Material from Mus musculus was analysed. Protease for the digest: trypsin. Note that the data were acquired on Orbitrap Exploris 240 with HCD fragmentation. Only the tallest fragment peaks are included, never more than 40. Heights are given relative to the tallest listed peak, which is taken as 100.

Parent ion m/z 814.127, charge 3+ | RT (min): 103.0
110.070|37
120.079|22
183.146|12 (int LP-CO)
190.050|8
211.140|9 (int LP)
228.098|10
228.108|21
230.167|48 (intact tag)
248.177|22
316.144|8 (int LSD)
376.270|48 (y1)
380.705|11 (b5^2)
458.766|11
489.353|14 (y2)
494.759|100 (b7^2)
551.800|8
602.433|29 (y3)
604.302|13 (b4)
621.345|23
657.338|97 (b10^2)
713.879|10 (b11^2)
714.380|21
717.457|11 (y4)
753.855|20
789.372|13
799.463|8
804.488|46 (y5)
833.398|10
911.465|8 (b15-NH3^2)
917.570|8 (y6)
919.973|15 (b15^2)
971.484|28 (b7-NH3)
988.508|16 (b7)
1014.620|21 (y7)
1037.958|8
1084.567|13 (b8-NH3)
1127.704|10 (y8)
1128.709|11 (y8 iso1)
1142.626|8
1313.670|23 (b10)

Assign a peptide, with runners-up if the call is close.
(+229.16)-GTSQ(+0.98)RLDLPDLPLSDLLK(+229.16) - probable, 95%

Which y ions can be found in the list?
y1, y2, y3, y4, y5, y6, y7 and y8.

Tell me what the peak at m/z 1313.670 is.
m/z 1313.670 represents b10, namely the first 10 residues (GTSQRLDLPD), charge 1+.